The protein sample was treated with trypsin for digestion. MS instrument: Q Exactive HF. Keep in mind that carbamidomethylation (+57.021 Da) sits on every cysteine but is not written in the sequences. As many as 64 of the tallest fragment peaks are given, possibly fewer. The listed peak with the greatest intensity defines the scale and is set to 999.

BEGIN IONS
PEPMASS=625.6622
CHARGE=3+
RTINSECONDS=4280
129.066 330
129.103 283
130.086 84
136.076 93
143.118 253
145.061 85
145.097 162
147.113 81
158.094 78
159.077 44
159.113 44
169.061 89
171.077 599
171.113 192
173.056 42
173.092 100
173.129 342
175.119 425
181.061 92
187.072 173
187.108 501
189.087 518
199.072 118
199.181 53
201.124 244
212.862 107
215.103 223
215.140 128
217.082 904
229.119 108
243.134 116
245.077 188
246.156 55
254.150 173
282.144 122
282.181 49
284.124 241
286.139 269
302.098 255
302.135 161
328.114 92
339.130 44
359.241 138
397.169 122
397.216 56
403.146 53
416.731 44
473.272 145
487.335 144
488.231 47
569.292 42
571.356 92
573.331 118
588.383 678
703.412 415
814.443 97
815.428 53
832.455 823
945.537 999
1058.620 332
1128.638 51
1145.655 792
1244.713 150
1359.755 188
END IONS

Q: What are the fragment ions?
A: y1 +R at 175.119, y2 +A at 246.156, y3 +L at 359.241, y4 +K at 487.335, y11 at 1244.713, y12 +D at 1359.755, b2 +TD at 217.082, b4 +EG at 403.146, y1-NH3 at 158.094, b2-H2O at 199.072, b3-H2O at 328.114, a2 at 189.087, int GID at 286.139, int DEG at 302.098

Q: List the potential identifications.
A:
  TDEGIDISLLEDSKLAR, probability 0.95